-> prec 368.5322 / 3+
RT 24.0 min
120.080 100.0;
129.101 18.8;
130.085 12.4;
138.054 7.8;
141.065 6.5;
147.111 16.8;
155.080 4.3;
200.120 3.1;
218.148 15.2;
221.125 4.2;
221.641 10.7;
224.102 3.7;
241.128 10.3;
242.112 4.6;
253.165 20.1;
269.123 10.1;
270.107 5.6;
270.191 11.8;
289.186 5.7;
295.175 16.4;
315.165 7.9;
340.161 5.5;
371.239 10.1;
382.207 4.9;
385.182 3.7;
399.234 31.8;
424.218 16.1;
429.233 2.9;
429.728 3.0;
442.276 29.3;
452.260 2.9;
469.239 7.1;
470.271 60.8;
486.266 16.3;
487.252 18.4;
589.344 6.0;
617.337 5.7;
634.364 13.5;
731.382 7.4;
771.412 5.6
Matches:
#1 LREAFN[-17.0265]TAAK (confidence 65%)
Matched peaks: 147.111 y(1) +K | 218.148 y(2) +A | 289.186 y(3) +A | 487.252 y(5) +N[-17.0265]T | 270.191 b(2) +LR | 399.234 b(3) +E | 200.120 b(3)(2+) | 470.271 b(4) +A | 617.337 b(5) +F | 129.101 y(1)-18 | 130.085 y(1)-17 | 469.239 y(5)-18 | 253.165 b(2)-17 | 382.207 b(3)-17 | 452.260 b(4)-18 | 371.239 a(3) | 442.276 a(4) | 589.344 a(5) | 270.107 int N[-17.0265]TA | 120.080 immonium F

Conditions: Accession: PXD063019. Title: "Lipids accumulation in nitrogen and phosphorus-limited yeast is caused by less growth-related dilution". Species in the dataset: Yarrowia lipolytica and Rhodotorula toruloides. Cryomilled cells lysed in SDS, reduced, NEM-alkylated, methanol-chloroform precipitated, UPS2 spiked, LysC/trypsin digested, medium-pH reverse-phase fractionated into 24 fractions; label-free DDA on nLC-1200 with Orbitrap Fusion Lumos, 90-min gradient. Sample details: strain: IFO0880; material: cells; method: label-free data-dependent acquisition, Orbitrap Fusion Lumos. Digestion of the proteins employed trypsin. Fragmented using HCD.